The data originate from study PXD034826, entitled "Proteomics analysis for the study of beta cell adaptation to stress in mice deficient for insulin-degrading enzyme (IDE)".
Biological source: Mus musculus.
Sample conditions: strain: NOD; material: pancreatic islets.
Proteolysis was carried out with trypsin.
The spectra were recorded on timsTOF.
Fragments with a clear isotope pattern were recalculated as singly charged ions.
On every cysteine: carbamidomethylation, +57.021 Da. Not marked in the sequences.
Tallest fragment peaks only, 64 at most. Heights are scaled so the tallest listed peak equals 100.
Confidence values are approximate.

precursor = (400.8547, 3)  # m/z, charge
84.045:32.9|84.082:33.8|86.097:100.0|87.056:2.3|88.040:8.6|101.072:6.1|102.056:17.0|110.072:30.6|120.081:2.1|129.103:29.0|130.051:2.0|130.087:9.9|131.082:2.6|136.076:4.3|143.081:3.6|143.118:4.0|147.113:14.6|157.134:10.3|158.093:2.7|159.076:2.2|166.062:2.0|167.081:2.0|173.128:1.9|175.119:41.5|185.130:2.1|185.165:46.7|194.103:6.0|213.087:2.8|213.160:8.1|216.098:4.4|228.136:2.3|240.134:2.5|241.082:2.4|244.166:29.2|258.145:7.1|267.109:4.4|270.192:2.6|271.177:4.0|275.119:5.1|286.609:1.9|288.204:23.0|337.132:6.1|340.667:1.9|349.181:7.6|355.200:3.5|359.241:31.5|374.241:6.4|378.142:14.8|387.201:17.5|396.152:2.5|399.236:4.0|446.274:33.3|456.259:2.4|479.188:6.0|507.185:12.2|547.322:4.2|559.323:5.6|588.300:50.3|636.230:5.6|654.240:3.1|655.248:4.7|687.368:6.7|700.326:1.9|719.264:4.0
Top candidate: EEHEETSAIR (confidence 99%)
PTMs: none; Calculated mass: 1199.5418 Da; Precursor mass error: +0.4 ppm; Matched intensity: 49%; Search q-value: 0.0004; Species: Mus musculus; Stretches of unproven order: E1-H3
Peaks accounted for: 175.119 is y1, 288.204 is y2, 359.241 is y3, 446.274 is y4, 547.322 is y5, 396.152 is b3, 654.240 is b5, 158.093 is y1-NH3, 270.192 is y2-H2O, 271.177 is y2-NH3, 241.082 is b2-H2O, 507.185 is b4-H2O, 636.230 is b5-H2O, 102.056 is a1, 131.082 is int SA-CO, 157.134 is int AI-CO, 159.076 is int SA, 185.130 is int AI, 267.109 is int EH, 84.045 is immonium E-H2O, 86.097 is immonium L/I, 110.072 is immonium H